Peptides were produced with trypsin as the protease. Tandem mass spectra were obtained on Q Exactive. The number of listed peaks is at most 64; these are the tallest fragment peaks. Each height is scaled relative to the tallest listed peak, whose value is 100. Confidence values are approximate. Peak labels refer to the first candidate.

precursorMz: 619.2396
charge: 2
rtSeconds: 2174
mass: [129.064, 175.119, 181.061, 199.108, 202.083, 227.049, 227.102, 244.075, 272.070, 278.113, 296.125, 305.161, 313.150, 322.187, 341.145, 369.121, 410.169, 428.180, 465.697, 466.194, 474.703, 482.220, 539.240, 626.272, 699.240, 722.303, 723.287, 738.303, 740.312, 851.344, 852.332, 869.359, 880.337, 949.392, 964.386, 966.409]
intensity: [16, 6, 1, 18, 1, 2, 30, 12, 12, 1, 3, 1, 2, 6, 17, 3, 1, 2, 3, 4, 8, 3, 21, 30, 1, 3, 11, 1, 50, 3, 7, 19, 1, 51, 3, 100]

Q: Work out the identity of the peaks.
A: 175.119 = y1, 322.187 = y2, 482.220 = y3, 539.240 = y4, 626.272 = y5, 740.312 = y6, 869.359 = y7, 966.409 = y8, 272.070 = b2, 369.121 = b3, 699.240 = b6, 305.161 = y2-NH3, 722.303 = y6-H2O, 723.287 = y6-NH3, 851.344 = y7-H2O, 852.332 = y7-NH3, 949.392 = y8-NH3, 474.703 = y8-H2O++, 244.075 = a2, 199.108 = internal PE-CO, 202.083 = internal NS, 227.102 = internal PE, 341.145 = internal PEN, 428.180 = internal PENS

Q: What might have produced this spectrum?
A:
#1 (pyro)-QC(cam)PENSGC(cam)FR (99%)

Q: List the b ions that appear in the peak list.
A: b2, b3 and b6.

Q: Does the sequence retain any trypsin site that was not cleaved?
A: The peptide contains none.